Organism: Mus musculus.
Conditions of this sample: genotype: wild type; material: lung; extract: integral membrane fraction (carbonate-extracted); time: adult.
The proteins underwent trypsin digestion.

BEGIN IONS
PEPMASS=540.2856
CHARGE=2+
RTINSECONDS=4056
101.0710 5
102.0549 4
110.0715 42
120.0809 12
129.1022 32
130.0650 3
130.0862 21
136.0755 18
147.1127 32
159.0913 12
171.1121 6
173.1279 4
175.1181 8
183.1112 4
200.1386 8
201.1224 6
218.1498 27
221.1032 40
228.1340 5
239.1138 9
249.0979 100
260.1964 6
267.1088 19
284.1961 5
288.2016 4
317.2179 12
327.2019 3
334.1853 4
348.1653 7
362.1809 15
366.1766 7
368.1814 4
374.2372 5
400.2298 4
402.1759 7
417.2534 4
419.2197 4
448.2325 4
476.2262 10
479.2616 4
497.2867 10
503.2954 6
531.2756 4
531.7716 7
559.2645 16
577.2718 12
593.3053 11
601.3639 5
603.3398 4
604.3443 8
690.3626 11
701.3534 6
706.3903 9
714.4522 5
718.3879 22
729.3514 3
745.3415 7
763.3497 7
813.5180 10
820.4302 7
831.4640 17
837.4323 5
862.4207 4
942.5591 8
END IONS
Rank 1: (-17.03)-QHINTWVAK (0.99)
Modified residues: cyclisation to pyroglutamate on the N-terminus
Formula: C50H74N14O13
Monoisotopic mass: 1078.5560 Da
Precursor mass error: +0.6 ppm
Explained intensity: 68%
Bonds covered: 7 of 8
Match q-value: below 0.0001
Precursor neutral mass: 1078.557 Da
Order not shown by the fragments: Q1-H2
Peak assignments:
  101.0710 Q immonium
  110.0715 H immonium
  129.1022 y1-H2O
  130.0862 y1-NH3
  147.1127 y1
  159.0913 W immonium
  171.1121 VA internal
  200.1386 y2-H2O
  201.1224 y2-NH3
  218.1498 y2
  221.1032 a2
  228.1340 IN internal
  249.0979 b2
  317.2179 y3
  334.1853 a3
  362.1809 b3
  402.1759 NTW internal
  448.2325 a4
  476.2262 b4
  503.2954 y4
  531.2756 precursor-H2O^2+
  531.7716 precursor-NH3^2+
  559.2645 b5-H2O
  577.2718 b5
  604.3443 y5
  718.3879 y6
  745.3415 b6-H2O
  763.3497 b6
  831.4640 y7
  862.4207 b7
Probably co-isolated: HEVININLK [z=2] - y2 260.1964, b2 267.1088, b3 366.1766, y3 374.2372, b4 479.2616, b5 593.3053, y5 601.3639, b6 706.3903, y6 714.4522, y7 813.5180, b7 820.4302, y8 942.5591